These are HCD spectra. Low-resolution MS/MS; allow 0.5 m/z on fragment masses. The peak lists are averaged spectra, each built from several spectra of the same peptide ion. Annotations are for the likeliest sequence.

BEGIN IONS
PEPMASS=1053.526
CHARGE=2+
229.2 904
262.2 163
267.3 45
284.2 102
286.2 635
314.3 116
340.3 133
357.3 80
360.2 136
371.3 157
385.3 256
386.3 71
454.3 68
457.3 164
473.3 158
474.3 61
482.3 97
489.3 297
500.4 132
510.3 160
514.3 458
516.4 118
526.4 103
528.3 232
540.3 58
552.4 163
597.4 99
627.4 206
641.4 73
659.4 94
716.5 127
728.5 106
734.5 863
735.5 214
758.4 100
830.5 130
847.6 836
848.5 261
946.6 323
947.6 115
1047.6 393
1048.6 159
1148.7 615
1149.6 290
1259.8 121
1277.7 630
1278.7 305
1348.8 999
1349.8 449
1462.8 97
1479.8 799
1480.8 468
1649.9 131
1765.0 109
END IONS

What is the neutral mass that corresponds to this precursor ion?
2105.037 Da [(m/z − 1.00728) × 2].

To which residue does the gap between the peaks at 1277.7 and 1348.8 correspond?
The gap equals 71.1 and corresponds to alanine (A), which has a residue mass of 71.0.

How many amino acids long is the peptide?
19 amino acid residues.

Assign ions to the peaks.
229.2 → b2
262.2 → y2
314.3 → a3
357.3 → y3-H2O
457.3 → b4
489.3 → y4
514.3 → b5
627.4 → b6
716.5 → y6-H2O
734.5 → y6
735.5 → y6 M+1
758.4 → b7
830.5 → y7-NH3
847.6 → y7
848.5 → y7 M+1
946.6 → y8
947.6 → y8 M+1
1047.6 → y9
1048.6 → y9 M+1
1148.7 → y10
1149.6 → y10 M+1
1259.8 → b12
1277.7 → y11
1278.7 → y11 M+1
1348.8 → y12
1349.8 → y12 M+1
1462.8 → y13-NH3
1479.8 → y13
1480.8 → y13 M+1
1649.9 → y15
1765.0 → y16

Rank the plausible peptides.
VEIDGLMAETTVIMNNLDK - very strong

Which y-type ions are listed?
y2, y4, y6, y7, y8, y9, y10, y11, y12, y13, y15 and y16.

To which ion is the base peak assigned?
The signal at m/z 1348.8 is annotated y12: the last 12 residues (AETTVIMNNLDK), charge 1+.

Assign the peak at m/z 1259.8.
m/z 1259.8 is b12: the first 12 residues (VEIDGLMAETTV), charge 1+.

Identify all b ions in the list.
b2, b4, b5, b6, b7 and b12.